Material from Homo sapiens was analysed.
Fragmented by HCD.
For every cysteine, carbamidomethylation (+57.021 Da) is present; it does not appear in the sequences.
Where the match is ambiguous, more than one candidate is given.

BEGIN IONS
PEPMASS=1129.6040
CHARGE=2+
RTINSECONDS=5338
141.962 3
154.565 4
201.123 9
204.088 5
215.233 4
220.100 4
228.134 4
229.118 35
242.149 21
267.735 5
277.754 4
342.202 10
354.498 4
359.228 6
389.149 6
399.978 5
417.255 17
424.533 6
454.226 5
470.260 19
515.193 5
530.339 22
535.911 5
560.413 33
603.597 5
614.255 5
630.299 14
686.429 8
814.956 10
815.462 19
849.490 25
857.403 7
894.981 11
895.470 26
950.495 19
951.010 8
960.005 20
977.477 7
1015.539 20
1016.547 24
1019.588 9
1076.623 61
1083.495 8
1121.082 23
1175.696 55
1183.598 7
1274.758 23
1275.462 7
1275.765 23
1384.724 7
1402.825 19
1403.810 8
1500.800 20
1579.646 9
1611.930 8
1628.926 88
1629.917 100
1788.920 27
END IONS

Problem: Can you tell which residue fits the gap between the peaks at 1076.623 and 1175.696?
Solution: Gap 99.073: valine (V), residue mass 99.068.

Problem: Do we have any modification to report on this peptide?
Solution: Modifications to report: none.

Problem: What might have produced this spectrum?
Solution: VEIQCPEQVVGGIYGVLNRK
Confidence: very strong, 99%

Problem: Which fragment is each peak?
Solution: {"1629.917": "y15 M+1", "1628.926": "y15", "1076.623": "y10", "1175.696": "y11", "229.118": "b2", "1788.920": "y16", "849.490": "y7", "1121.082": "prec-NH3^2", "1275.765": "y12 M+1", "1274.758": "y12", "530.339": "y4", "242.149": "int. IQ", "1015.539": "y18^2", "815.462": "y15^2 M+1", "950.495": "y17-NH3^2", "470.260": "b4", "1402.825": "y13", "417.255": "y3", "630.299": "b5", "894.981": "y16^2", "814.956": "y15^2", "342.202": "b3", "201.123": "a2", "1019.588": "y9", "686.429": "y6", "1083.495": "b9", "515.193": "int. QCPE", "454.226": "int. PEQV", "228.134": "int. QV"}